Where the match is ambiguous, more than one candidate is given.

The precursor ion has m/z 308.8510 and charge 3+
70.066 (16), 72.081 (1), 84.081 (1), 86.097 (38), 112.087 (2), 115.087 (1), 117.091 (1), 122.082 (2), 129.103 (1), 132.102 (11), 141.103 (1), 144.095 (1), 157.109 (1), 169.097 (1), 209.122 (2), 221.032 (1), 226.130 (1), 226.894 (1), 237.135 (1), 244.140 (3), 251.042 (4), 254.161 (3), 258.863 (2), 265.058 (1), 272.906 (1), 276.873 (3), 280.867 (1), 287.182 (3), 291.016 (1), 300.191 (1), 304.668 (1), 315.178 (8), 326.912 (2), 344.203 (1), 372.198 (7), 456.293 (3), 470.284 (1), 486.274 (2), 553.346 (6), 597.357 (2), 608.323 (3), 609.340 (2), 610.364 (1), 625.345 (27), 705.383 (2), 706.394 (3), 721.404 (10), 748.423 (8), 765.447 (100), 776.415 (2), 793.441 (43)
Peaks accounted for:
ion	m/z
a(7)	765.45
b(7)	793.44
imm L/I	86.10
imm P	70.07
y(1)	132.10
b(3)	372.20
y(5)	553.35
b(2)	244.14
y(4)	456.29
imm R-NH3	112.09
b(7)-NH3	776.42
a(3)	344.20
b(2)-H2O	226.13
Interpretation: RSQPPARL 95%
PTMs: none; Formula: C39H69N15O11; Precursor error: +1.2 ppm; Intensity explained: 68%; Backbone bonds with an ion: 4 of 7; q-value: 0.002; Organism: Homo sapiens; Order not fixed by the main ion series: R1-S2, P5-R7

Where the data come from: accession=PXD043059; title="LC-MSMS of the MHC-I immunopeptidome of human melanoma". Organism: Homo sapiens. The peptides went into the measurement without being digested by a protease. MS used: orbitrap.